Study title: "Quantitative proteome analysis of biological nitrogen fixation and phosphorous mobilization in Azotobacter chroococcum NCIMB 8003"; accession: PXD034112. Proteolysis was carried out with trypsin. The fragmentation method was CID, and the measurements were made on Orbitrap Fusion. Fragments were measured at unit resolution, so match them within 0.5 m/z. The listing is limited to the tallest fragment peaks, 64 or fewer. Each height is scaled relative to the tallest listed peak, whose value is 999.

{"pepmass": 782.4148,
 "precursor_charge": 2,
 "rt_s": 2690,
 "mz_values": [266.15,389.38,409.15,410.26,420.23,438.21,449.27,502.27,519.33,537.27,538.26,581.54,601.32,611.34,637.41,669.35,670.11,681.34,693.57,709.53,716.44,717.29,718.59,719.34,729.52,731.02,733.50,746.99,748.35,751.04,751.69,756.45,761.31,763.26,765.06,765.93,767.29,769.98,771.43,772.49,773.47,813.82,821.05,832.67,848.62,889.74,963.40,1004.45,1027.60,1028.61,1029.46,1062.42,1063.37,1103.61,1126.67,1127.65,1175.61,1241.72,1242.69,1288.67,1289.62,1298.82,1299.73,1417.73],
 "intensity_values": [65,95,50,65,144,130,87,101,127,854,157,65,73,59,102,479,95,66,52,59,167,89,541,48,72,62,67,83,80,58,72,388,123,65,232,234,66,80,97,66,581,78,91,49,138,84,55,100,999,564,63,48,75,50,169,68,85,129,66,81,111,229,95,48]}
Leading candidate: AGHGDVPVDDVIIEK
Confidence: very strong
PTMs: none
Elemental formula: C68H110N18O24
Monoisotopic mass: 1562.7940 Da
Explained intensity: 61%
Backbone bonds with an ion: 12 of 14
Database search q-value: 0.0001
Annotation:
y9+: 1027.60
b6+: 537.27
precursor-H2O++: 773.47
y9+ iso1: 1028.61
y13++: 718.59
y12+: 1298.82
y10+: 1126.67
y6+: 716.44
b6+ iso1: 538.26
b5-H2O+: 420.23
b5+: 438.21
y11+: 1241.72
b6-H2O+: 519.33
y4+: 502.27
y3+: 389.38
y12+ iso1: 1299.73
y6+ iso1: 717.29
b12+: 1175.61
y14++: 746.99
b13+: 1288.67
y5+: 601.32
y10+ iso1: 1127.65
b8+: 733.50
y11+ iso1: 1242.69
b3+: 266.15
a5+: 410.26
b10+: 963.40
b11+: 1062.42